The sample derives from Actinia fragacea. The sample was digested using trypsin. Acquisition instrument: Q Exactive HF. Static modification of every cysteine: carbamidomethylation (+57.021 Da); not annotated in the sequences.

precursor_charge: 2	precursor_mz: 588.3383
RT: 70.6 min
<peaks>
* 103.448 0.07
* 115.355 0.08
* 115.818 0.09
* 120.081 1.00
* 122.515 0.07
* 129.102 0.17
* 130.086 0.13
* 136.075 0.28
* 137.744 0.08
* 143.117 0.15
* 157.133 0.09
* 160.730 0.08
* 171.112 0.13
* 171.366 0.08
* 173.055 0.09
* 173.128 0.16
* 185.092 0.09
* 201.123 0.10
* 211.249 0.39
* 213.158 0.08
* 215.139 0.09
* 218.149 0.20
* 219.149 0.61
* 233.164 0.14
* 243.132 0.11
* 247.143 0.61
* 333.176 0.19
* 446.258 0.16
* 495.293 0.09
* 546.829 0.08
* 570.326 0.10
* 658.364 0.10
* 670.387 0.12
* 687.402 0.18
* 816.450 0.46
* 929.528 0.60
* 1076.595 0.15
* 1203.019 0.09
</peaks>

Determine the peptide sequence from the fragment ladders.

With m/z 588.3383 and charge 2+, the precursor has a neutral mass of 1174.662 Da.

y fragments, read from the C-terminus, starting with one water and one proton (19.018):
y2 218.149: +199.131 = maybe A + K; order not shown
y3 333.176: +115.027 = D
y4 446.258: +113.082 = L/I
y6 687.402: +241.144 = maybe L/I + Q; order not shown
y7 816.450: +129.048 = E
y8 929.528: +113.078 = L/I
y9 1076.595: +147.067 = F
Step from the last y ion to MH+: 99.07 = V

Putting the steps together: VFLE[241.144 Da]LD[199.131 Da]. This is not a full sequence. Each L may be isoleucine.

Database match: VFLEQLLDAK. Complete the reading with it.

QL accounts for the 241.144 gap (calc. 241.143).
AK accounts for the 199.131 gap (calc. 199.132).
Peptide mass: 1174.660 Da (calculated).

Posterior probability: 99%
Marked peaks: immonium F (120.081) | y_1-H2O (129.102) | y_1-NH3 (130.086) | y_2-NH3 (201.123) | LE-CO internal (215.139) | y_2 (218.149) | a_2 (219.149) | LE internal (243.132) | b_2 (247.143) | y_3 (333.176) | y_4 (446.258) | y_6 (687.402) | y_7 (816.450) | y_8 (929.528) | y_9 (1076.595)